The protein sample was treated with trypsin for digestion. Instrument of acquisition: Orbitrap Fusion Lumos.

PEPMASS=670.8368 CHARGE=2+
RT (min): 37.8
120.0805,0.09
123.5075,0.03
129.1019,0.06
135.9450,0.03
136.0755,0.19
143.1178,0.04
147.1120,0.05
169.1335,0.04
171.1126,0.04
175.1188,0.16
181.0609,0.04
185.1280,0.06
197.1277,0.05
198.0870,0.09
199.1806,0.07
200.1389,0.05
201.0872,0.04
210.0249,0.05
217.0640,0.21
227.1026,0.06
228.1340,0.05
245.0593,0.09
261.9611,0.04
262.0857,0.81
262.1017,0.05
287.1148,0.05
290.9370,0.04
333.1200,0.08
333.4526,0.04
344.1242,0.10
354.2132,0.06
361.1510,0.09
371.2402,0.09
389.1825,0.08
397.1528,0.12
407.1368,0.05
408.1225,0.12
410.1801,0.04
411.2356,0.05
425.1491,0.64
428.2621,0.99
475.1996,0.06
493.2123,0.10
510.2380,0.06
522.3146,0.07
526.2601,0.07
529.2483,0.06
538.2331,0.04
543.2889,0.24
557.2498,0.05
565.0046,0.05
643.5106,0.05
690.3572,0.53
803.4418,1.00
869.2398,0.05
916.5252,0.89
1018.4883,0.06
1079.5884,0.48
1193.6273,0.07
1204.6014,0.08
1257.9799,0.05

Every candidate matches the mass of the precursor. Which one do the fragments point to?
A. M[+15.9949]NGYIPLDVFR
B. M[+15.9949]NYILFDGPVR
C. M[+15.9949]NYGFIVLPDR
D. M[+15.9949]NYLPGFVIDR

Choose B, M[+15.9949]NYILFDGPVR. Matches (b and y ions) = 4 for A, 12 for B, 6 for C and 8 for D.

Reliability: firm
Annotation: 175.1188: y1; 371.2402: y3; 428.2621: y4; 543.2889: y5; 690.3572: y6; 803.4418: y7; 916.5252: y8; 1079.5884: y9; 1193.6273: y10; 262.0857: b2; 425.1491: b3; 538.2331: b4; 354.2132: y3-NH3; 411.2356: y4-NH3; 526.2601: y5-NH3; 198.0870: b2-CH4SO; 245.0593: b2-NH3; 361.1510: b3-CH4SO; 407.1368: b3-H2O; 408.1225: b3-NH3; 397.1528: a3; 510.2380: a4; 169.1335: internal-PV-CO; 197.1277: internal-PV; 120.0805: immonium F; 136.0755: immonium Y